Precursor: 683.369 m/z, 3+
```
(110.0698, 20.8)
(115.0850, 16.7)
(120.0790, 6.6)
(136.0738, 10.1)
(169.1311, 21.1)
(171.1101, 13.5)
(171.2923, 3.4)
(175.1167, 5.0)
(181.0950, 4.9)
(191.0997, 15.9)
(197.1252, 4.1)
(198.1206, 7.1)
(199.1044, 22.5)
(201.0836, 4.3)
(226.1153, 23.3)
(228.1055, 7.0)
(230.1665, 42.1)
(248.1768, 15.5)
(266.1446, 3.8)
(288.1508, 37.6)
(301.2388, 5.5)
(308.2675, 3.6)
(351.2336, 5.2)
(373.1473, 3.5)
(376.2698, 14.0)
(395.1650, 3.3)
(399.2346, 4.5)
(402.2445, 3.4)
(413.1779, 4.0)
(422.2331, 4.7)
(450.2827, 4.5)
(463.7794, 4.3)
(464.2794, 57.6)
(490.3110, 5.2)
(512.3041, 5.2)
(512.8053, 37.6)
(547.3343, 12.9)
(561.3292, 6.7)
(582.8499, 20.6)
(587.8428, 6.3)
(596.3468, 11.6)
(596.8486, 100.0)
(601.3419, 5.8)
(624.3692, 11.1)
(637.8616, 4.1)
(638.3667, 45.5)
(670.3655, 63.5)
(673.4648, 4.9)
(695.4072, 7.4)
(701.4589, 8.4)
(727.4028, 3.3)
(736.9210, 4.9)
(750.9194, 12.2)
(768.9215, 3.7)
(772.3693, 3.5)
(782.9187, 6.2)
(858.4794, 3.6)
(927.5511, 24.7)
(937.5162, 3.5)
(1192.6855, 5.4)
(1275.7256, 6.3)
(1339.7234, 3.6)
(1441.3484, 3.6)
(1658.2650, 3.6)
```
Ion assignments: 169.1311 (PV-CO internal), 171.1101 (PT-CO internal), 181.0950 (PT-H2O internal), 191.0997 (y2), 197.1252 (PV internal), 198.1206 (PQ-CO internal), 199.1044 (PT internal), 226.1153 (PQ internal), 230.1665 (tag ion), 266.1446 (PPA internal), 288.1508 (y3), 351.2336 (b3²⁺), 373.1473 (M[+15.9949]PQ internal), 413.1779 (PPAM[+15.9949] internal), 422.2331 (PQPV internal), 464.2794 (b5²⁺), 512.8053 (b6²⁺), 561.3292 (b7²⁺), 587.8428 (b8-H2O²⁺), 596.8486 (b8²⁺), 670.3655 (b9²⁺), 673.4648 (a3), 701.4589 (b3), 782.9187 (b11²⁺), 927.5511 (b5), 1192.6855 (b8), 1275.7256 (b9-CH4SO), 1339.7234 (b9)
Peptide matches:
- [+229.1629]-GGK[+229.1629]PEPPAM[+15.9949]PQPVPTA: 0.99
Modifications: a TMT 6/10/11-plex tag on the N-terminus, a TMT 6/10/11-plex tag on K3 and oxidation on M9 | Elemental formula: C86[13C]8H152N20[15N]2O26S | Cleavages seen: 9 of 15 | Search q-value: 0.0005 | Protein: Small ribosomal subunit protein uS3 (Rps3, P62908) | Organism: Mus musculus | Residues the ladder does not order: G1-K3, P4-E5, P10-Q11, P12-V13, T15-A16

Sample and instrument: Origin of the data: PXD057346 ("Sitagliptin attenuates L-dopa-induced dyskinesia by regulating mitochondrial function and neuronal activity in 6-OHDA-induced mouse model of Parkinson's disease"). Species sampled: Mus musculus. Cleaved with trypsin. MS/MS on Orbitrap Exploris 240, fragmentation by HCD.